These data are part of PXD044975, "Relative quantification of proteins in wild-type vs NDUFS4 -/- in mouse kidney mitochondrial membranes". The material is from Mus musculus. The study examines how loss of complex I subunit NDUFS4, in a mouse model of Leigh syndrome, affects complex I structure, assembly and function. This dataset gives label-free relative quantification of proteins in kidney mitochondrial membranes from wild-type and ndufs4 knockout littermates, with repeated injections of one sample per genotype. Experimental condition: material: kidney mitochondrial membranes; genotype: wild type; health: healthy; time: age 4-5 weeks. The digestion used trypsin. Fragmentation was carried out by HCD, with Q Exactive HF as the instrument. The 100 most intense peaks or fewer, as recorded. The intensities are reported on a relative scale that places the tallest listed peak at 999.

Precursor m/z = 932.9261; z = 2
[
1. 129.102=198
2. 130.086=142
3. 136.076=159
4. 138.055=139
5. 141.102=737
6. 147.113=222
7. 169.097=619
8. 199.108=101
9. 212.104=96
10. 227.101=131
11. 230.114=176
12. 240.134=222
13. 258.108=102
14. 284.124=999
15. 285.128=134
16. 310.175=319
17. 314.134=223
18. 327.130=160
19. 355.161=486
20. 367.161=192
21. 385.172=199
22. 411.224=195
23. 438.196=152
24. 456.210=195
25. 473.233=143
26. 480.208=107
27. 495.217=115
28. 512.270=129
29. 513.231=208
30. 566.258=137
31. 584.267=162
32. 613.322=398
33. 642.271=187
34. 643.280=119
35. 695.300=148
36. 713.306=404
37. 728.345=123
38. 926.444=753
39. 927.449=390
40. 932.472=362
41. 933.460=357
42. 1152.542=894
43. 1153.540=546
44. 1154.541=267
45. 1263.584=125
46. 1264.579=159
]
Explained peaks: 147.113: y1+ +K, 310.175: y2+ +Y, 411.224: y3+ +T, 512.270: y4+ +T, 613.322: y5+ +T, 728.345: y6+ +D, 926.444: y8+ +PT, 1152.542: y10+ +PE, 169.097: b2+ +AP, 240.134: b3+ +A, 355.161: b4+ +D, 456.210: b5+ +T, 584.267: b6+ +Q, 713.306: b7+ +E, 129.102: y1-H2O+, 130.086: y1-NH3+, 1263.584: y11-H2O+, 438.196: b5-H2O+, 566.258: b6-H2O+, 695.300: b7-H2O+, 141.102: a2+, 199.108: PT internal, 212.104: TQ-H2O internal, 227.101: EP internal, 230.114: TQ internal, 258.108: QE internal, 284.124: PAD internal, 314.134: PTD internal, 385.172: PADT internal, 513.231: PADTQ internal, 642.271: PADTQE internal, 136.076: immonium Y, 285.128: PAD internal iso1, 643.280: PADTQE internal iso1, 927.449: y8+ iso1, 1153.540: y10+ iso1, 1154.541: y10+ iso2, 1264.579: y11-H2O+ iso1
Match: APADTQEPEPTDTTTYK (confidence 99%)
PTMs: none | Calculated mass: 1863.8374 Da | Precursor error: +0.1 ppm | Explained intensity: 87% | Bonds covered: 13 of 16 | Organism: Mus musculus | Measured neutral mass: 1863.838 Da | Peptide ends: one end was not made by the enzyme | Order taken from the database: A1-P2, P8-E9, P10-T11